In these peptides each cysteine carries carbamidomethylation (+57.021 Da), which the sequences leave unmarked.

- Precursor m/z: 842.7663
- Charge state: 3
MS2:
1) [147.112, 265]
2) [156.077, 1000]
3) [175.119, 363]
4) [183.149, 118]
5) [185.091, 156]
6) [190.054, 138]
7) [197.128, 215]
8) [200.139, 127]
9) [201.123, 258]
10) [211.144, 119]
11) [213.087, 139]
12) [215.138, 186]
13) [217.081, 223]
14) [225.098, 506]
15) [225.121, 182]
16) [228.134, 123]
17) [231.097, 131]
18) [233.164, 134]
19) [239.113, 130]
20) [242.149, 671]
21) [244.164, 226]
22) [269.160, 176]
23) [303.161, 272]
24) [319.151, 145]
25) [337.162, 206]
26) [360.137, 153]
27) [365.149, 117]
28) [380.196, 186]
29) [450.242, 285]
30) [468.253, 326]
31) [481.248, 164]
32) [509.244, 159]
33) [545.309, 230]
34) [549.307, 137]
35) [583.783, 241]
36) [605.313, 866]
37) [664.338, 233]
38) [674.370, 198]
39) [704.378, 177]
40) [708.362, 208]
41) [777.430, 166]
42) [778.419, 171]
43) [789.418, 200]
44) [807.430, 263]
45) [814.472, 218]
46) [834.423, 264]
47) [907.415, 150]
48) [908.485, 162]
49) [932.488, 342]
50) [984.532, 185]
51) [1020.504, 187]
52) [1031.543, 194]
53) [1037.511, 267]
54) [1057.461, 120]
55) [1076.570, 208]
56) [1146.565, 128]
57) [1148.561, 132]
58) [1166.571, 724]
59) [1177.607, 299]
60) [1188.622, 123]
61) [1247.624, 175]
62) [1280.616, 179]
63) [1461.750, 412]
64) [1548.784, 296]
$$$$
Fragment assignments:
| m/z | ion |
|---|---|
| 156.08 | y1 |
| 269.16 | y2 |
| 468.25 | y4 |
| 605.31 | y5 |
| 303.16 | y5^2+ |
| 704.38 | y6 |
| 932.49 | y8 |
| 1031.54 | y9 |
| 1146.57 | y10 |
| 1247.62 | y11 |
| 242.15 | b2 |
| 708.36 | b6 |
| 807.43 | b7 |
| 908.49 | b8 |
| 1037.51 | b9 |
| 1166.57 | b10 |
| 583.78 | b10^2+ |
| 380.20 | y3-NH3 |
| 450.24 | y4-H2O |
| 225.12 | b2-NH3 |
| 789.42 | b7-H2O |
| 1020.50 | b9-NH3 |
| 1148.56 | b10-H2O |
| 1177.61 | b21-NH3^2+ |
| 197.13 | int. IT-H2O |
| 200.14 | int. QV-CO |
| 201.12 | int. TV |
| 213.09 | int. TE-H2O |
| 215.14 | int. IT |
| 217.08 | int. TD |
| 228.13 | int. QV |
| 231.10 | int. TE |
| 239.11 | int. HT |
| 337.16 | int. HAQ |
| 360.14 | int. TEE |
Top candidate: LQVEHTVTEEITDVDLVHAQIH (0.99)
Mods: none; Matched intensity: 62%; Bonds covered: 15 of 21; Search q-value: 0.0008; Source protein: Pyruvate carboxylase, mitochondrial (PC, P11498); Position in protein: 329-350; Taxon: Homo sapiens; Measured neutral mass: 2525.277 Da; Specificity: one end was not made by the enzyme

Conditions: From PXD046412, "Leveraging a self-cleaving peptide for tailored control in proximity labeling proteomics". Sample: Homo sapiens. Sample details: material: cells; extract: streptavidin pull-down of biotinylated proteins. The protease used was trypsin. Spectrometer: Q Exactive HF. The peak lists were processed by MaxQuant, which moves fragments of known charge to their 1+ m/z.